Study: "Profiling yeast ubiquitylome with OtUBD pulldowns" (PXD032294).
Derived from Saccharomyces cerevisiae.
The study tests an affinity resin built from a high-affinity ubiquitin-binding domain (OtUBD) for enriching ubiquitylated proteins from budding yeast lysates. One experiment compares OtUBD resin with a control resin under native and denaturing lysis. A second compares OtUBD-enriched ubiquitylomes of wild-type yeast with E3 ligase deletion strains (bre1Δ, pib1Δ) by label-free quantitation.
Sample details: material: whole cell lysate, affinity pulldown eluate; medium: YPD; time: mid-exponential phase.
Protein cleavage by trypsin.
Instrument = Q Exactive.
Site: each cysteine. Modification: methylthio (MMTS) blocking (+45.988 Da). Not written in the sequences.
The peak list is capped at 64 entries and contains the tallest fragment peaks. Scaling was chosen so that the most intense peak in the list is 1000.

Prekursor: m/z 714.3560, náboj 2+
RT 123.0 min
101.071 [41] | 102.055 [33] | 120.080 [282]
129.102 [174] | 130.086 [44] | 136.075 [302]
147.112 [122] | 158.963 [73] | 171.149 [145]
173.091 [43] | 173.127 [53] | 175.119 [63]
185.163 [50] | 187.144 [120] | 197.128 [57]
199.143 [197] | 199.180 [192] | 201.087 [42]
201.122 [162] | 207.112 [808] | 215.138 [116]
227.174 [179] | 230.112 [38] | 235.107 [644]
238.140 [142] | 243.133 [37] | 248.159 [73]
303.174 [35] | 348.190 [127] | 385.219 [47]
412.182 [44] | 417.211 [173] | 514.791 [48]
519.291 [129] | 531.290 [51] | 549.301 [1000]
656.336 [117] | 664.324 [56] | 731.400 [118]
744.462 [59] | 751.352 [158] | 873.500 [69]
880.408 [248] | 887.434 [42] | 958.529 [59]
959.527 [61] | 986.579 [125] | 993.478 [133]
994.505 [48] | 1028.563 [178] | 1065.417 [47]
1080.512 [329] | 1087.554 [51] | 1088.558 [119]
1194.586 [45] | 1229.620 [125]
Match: SFLSLESDPGFTK - 0.99
Mods: none
Calculated monoisotopic mass: 1426.6980 Da
Error: -0.4 ppm
Explained intensity: 60%
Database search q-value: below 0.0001
Protein: Ribosome quality control complex subunit 1 (RQC1, Q05468)
Position in protein: 172-184
Precursor neutral mass: 1426.697 Da
Fragment annotation:
y1 +K: 147.11
y2 +T: 248.16
y5 +PGF: 549.30
y6 +D: 664.32
y7 +S: 751.35
y8 +E: 880.41
y9 +L: 993.48
y10 +S: 1080.51
b2 +SF: 235.11
b3 +L: 348.19
y1-H2O: 129.10
y1-NH3: 130.09
y5-H2O: 531.29
b4-H2O: 417.21
a2: 207.11
int LS-CO: 173.13
int LS: 201.12
int LE-CO: 215.14
int LE: 243.13
Imm-E: 102.06
Imm-F: 120.08